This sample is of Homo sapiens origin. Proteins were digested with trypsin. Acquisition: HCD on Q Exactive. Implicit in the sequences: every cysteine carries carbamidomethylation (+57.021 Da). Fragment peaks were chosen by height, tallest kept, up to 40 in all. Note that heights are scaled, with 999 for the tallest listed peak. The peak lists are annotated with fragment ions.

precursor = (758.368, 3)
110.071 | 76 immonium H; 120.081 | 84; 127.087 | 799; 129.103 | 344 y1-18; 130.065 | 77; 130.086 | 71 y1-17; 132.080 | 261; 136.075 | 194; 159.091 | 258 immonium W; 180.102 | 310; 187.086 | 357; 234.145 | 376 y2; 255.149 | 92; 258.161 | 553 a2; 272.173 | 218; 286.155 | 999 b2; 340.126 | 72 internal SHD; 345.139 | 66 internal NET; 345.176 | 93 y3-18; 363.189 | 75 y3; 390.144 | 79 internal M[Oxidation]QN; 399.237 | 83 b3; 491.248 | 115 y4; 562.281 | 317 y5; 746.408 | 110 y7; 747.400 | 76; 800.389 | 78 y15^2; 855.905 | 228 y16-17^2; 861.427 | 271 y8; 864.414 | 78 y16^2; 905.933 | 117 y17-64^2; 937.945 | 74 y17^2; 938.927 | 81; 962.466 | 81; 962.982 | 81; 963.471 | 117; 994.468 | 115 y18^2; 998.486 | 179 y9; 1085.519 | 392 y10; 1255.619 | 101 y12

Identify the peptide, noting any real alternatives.
VWIM[Oxidation]QNETGISHDAIAQESK
Reliability: 0.99
Alternative assignments: none in contention

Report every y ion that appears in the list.
y2, y3, y4, y5, y7, y8, y9, y10, y12, y15, y16, y17 and y18.

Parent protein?
Zinc finger CCCH domain-containing protein 7A (ZC3H7A, Q8IWR0), residues 660 to 679.